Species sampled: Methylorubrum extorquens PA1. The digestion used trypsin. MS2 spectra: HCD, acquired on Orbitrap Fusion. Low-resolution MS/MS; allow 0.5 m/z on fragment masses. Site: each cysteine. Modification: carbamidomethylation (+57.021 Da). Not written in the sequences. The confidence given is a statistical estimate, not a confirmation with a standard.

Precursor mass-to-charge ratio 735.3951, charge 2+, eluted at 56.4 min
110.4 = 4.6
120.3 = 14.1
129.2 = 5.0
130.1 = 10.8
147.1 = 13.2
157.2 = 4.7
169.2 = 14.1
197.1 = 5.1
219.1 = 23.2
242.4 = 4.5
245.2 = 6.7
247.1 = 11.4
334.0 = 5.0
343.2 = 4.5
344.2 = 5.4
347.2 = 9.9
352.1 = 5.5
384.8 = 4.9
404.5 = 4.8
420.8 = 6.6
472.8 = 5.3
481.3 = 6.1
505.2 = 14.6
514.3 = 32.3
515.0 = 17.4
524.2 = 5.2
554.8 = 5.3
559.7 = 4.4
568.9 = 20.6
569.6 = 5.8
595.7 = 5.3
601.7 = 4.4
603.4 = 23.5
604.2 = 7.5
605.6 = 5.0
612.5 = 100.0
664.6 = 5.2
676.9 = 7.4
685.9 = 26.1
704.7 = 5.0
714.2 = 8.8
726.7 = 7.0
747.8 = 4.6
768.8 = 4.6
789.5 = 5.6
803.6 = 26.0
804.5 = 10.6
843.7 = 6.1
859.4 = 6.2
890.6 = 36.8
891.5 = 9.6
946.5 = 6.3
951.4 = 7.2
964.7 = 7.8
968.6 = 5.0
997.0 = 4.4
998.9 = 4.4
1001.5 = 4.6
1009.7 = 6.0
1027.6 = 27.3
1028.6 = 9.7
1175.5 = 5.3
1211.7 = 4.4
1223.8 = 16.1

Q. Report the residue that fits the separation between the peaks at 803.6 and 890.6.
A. The observed gap, 87.0, agrees with the residue mass of serine (S), 87.0.

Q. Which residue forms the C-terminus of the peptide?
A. Lysine (K).

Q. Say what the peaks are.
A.
147.1 y1 +K
347.2 y3 +SI
803.6 y7
890.6 y8 +S
1027.6 y9 +H
514.3 y9++
1223.8 y11 +PV
612.5 y11++
685.9 y12++ +F
247.1 b2 +VF
344.2 b3 +P
129.2 y1-H2O
130.1 y1-NH3
242.4 y2-H2O
603.4 y11-H2O++
219.1 a2
505.2 y9-H2O++ or b9++
120.3 imm. F
804.5 y7 13C
891.5 y8 13C
1028.6 y9 13C

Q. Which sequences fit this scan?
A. VFPVHSPMIDSIK
Confidence in the match: 0.99